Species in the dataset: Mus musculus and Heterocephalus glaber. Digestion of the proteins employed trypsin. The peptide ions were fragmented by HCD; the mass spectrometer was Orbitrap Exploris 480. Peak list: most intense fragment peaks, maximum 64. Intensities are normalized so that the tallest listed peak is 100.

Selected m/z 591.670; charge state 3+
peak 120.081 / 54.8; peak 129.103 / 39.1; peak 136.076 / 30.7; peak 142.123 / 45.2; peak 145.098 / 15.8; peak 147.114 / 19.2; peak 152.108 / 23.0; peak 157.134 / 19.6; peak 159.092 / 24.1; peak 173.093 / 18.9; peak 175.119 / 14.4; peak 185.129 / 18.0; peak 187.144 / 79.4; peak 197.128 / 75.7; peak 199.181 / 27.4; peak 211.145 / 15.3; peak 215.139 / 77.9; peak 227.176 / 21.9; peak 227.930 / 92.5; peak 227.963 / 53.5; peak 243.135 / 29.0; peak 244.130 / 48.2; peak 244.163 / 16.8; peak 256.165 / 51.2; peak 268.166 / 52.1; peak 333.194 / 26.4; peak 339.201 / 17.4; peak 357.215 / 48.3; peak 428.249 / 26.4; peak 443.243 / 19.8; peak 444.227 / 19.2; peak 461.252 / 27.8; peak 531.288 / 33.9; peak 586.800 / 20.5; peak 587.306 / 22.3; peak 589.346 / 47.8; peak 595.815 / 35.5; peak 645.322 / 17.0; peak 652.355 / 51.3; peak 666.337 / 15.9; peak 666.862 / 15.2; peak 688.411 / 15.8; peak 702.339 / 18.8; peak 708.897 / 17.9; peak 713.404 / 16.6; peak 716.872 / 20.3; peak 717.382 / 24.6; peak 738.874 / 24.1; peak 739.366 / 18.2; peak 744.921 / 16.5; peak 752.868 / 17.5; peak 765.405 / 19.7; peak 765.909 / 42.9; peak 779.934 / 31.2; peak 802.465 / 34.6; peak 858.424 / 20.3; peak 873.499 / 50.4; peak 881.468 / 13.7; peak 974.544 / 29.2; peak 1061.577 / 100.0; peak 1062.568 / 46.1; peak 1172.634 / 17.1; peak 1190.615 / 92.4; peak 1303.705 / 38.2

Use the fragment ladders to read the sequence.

Neutral precursor mass: 1771.988 Da, from m/z 591.670 at charge 3+.

y series (read from the C-terminus; start 19.018, water plus a proton):
y1 147.114: +128.096 = K
y2 333.194: +186.080 = W
y3 461.252: +128.058 = Q
y4 589.346: +128.094 = K
y5 688.411: +99.065 = V
y6 802.465: +114.054 = N
y7 873.499: +71.034 = A
y8 974.544: +101.045 = T
y9 1061.577: +87.033 = S
y10 1190.615: +129.038 = E
y11 1303.705: +113.090 = L/I
Intact peptide (MH+) less the final y ion: 469.29 = an open gap

b series from the N-terminal end, starting value H+ (1.007):
b2 215.139: +214.132 = a gap, perhaps L/I + T
b4 357.215: +142.076 = a mass that would fit A + A

Joining the ladders at b 357.215 and y 1303.705: 113.08 = L/I

Result: <gap 214.132><gap 142.076>LLESTANVKQWK, incomplete where a mass is shown. Any L could be I.

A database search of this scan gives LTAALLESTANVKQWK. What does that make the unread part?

Gap 214.132 -> LT (214.132)
Gap 142.076 -> AA (142.074)
Calculated mass 1771.983 Da; observed 1771.988 Da.

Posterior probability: 0.99
Interpreted peaks:
ion	m/z
y1-H2O	129.103
internal-TA-CO	145.098
y1	147.114
internal-AL-CO	157.134
immonium W	159.092
internal-TA	173.093
internal-AL	185.129
a2	187.144
b2-H2O	197.128
internal-LL-CO	199.181
b2	215.139
internal-LL	227.176
internal-LE	243.135
internal-TAA	244.130
internal-AAL	256.165
b3-H2O	268.166
y2	333.194
b4-H2O	339.201
b4	357.215
y3-H2O	443.243
y3-NH3	444.227
y3	461.252
y9²⁺	531.288
y10-H2O²⁺	586.800
y10-NH3²⁺	587.306
y4	589.346
y10²⁺	595.815
y11²⁺	652.355
y5	688.411
y12²⁺	708.897
y14²⁺	779.934
y6	802.465
y7	873.499
y8	974.544
y9	1061.577
y10	1190.615
y11	1303.705